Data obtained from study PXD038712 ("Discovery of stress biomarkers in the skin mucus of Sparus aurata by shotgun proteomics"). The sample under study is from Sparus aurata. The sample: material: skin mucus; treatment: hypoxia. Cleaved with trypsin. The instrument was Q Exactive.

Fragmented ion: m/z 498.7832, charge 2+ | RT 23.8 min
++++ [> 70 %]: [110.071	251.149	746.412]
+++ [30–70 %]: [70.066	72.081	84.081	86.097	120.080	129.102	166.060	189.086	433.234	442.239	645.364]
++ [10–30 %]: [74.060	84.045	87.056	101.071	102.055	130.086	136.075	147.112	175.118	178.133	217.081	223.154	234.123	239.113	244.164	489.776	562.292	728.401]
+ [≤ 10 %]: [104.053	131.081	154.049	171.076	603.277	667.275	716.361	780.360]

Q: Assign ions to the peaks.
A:
mz,ion
175.12,y_1
645.36,y_6
746.41,y_7
442.24,y_8^2
251.15,b_2
728.40,y_7-18
433.23,y_8-18^2
223.15,a_2
489.78,parent-18^2
239.11,internal HT
72.08,V immonium
74.06,T immonium
86.10,L/I immonium
87.06,N immonium
110.07,H immonium

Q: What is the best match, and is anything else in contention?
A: LHTGNLVSR
Reliability: 0.99
Runners-up: none in contention

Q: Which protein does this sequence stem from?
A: Glutamate--cysteine ligase regulatory subunit (gclm, A0A671VHV3), residues 24 to 32.

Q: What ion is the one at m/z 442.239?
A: m/z 442.239 represents y_8^2, namely the last 8 residues (HTGNLVSR), charge 2+.

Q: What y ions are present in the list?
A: y1, y6, y7 and y8.

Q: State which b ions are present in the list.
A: b2.